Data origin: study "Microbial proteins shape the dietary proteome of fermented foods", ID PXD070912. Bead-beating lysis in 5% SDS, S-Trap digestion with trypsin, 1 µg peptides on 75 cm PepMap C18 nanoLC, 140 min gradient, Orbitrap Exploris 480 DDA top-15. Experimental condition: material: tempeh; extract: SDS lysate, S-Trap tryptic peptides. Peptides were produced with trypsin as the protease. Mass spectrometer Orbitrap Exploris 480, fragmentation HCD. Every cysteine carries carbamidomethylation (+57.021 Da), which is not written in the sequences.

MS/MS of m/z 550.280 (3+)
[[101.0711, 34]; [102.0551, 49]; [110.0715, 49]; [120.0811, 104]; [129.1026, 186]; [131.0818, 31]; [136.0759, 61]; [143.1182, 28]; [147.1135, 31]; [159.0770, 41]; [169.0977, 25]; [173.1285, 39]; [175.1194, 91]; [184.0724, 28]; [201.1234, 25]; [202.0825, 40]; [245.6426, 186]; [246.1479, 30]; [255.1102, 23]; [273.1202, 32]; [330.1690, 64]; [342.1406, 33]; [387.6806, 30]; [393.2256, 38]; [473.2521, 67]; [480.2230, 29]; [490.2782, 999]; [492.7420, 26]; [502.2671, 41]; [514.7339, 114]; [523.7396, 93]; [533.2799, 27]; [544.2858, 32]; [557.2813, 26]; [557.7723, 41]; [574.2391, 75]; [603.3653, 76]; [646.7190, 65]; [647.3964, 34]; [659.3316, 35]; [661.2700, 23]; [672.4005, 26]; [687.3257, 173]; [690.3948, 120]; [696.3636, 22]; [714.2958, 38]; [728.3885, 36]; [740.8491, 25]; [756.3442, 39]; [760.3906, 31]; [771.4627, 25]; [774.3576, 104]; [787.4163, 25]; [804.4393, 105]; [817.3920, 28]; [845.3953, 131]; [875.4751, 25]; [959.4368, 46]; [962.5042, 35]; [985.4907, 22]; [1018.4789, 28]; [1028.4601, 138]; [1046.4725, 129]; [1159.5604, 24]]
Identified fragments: 120.0811: Imm-F, 131.0818: SA-CO internal, 159.0770: SA internal, 169.0977: PA internal, 173.1285: IS-CO internal, 175.1194: y1, 184.0724: NS-H2O internal, 201.1234: IS internal, 202.0825: NS internal, 245.6426: y4 2+, 255.1102: SAN-H2O internal, 273.1202: SAN internal, 387.6806: b7 2+, 393.2256: y3, 473.2521: y4-NH3, 480.2230: b9 2+, 490.2782: y4, 514.7339: b10-H2O 2+, 523.7396: b10 2+, 574.2391: b5, 603.3653: y5, 659.3316: a6, 687.3257: b6, 690.3948: y6, 756.3442: b7-H2O, 774.3576: b7, 787.4163: y7-NH3, 804.4393: y7, 845.3953: b8, 875.4751: y8, 959.4368: b9, 962.5042: y9, 1018.4789: a10, 1028.4601: b10-H2O, 1046.4725: b10, 1159.5604: b11
Top candidate: ACRDAISANSIPAFR
Posterior probability: 99%
Mods: only the fixed ones | Molecular formula: C69H113N23O22S | Calculated monoisotopic mass: 1647.8151 Da | Intensity explained: 75% | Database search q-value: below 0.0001